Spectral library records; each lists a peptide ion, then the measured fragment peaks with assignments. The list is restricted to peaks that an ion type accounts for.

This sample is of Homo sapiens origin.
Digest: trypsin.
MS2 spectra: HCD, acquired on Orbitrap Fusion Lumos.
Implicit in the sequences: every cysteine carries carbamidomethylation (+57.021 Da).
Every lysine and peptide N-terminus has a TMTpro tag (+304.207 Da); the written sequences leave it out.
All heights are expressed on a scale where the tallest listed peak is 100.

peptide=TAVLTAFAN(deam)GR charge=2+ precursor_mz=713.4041
[120.081, 7%] [immonium F]
[158.092, 5%] [y(1)-NH3+]
[175.119, 7%] [y(1)+]
[232.140, 100%] [y(2)+]
[305.214, 5%] [tag ion]
[406.262, 11%] [b(1)+]
[477.299, 13%] [b(2)+]
[576.368, 20%] [b(3)+]
[689.452, 18%] [b(4)+]
[704.398, 10%] [p-H2O++]
[737.356, 7%] [y(7)+]
[790.499, 9%] [b(5)+]
[843.527, 6%] [b(6)-H2O+]
[850.441, 11%] [y(8)+]
[861.536, 12%] [b(6)+]
[949.509, 7%] [y(9)+]
[1008.604, 6%] [b(7)+]
[1020.546, 14%] [y(10)+]
[1194.665, 18%] [b(9)+]
Assignment confidence: 99%

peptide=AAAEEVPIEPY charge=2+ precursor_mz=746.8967
[136.076, 3%] [immonium Y]
[182.081, 10%] [y(1)+]
[183.149, 28%] [PI-CO internal]
[211.144, 11%] [PI internal]
[279.134, 81%] [y(2)+]
[305.214, 3%] [tag ion]
[322.176, 1%] [PIE-H2O internal]
[340.186, 24%] [PIE internal]
[348.256, 2%] [a(1)+]
[376.251, 11%] [b(1)+]
[390.165, 3%] [y(3)-H2O+]
[408.176, 1%] [y(3)+]
[447.288, 11%] [b(2)+]
[490.330, 1%] [a(3)+]
[518.325, 13%] [b(3)+]
[618.312, 4%] [y(5)+]
[619.373, 2%] [a(4)+]
[647.368, 22%] [b(4)+]
[758.399, 2%] [b(5)-H2O+]
[776.410, 100%] [b(5)+]
[847.483, 12%] [a(6)+]
[857.467, 3%] [b(6)-H2O+]
[875.478, 72%] [b(6)+]
[972.530, 4%] [b(7)+]
[1085.613, 5%] [b(8)+]
[1214.655, 5%] [b(9)+]
Assignment confidence: 99%

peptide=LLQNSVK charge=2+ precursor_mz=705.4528
[305.214, 31%] [tag ion]
[390.304, 34%] [a(1)+]
[418.298, 100%] [b(1)+]
[451.320, 87%] [y(1)+]
[531.383, 57%] [b(2)+]
[550.388, 25%] [y(2)+]
[637.421, 36%] [y(3)+]
[659.441, 44%] [b(3)+]
[696.447, 7%] [p-H2O++]
[696.939, 31%] [p-NH3++]
[751.463, 47%] [y(4)+]
[773.484, 38%] [b(4)+]
[832.521, 7%] [a(5)+]
[842.505, 8%] [b(5)-H2O+]
[860.516, 37%] [b(5)+]
[862.496, 19%] [y(5)-NH3+]
[879.521, 38%] [y(5)+]
[931.589, 10%] [a(6)+]
[941.573, 14%] [b(6)-H2O+]
[959.584, 41%] [b(6)+]
[992.605, 59%] [y(6)+]
Assignment confidence: 99%

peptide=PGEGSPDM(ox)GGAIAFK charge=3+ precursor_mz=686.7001
[120.081, 62%] [immonium F]
[213.087, 17%] [PD internal]
[305.214, 11%] [tag ion]
[360.122, 21%] [PDM(ox) internal]
[451.320, 58%] [y(1)+]
[474.165, 12%] [PDM(ox)GG internal]
[588.331, 26%] [b(3)+]
[598.388, 75%] [y(2)+]
[645.353, 18%] [b(4)+]
[669.426, 100%] [y(3)+]
[704.390, 12%] [a(5)+]
[714.375, 29%] [b(5)-H2O+]
[732.385, 99%] [b(5)+]
[782.510, 19%] [y(4)+]
[944.464, 25%] [b(7)+]
[1276.580, 13%] [b(11)+]
Assignment confidence: 99%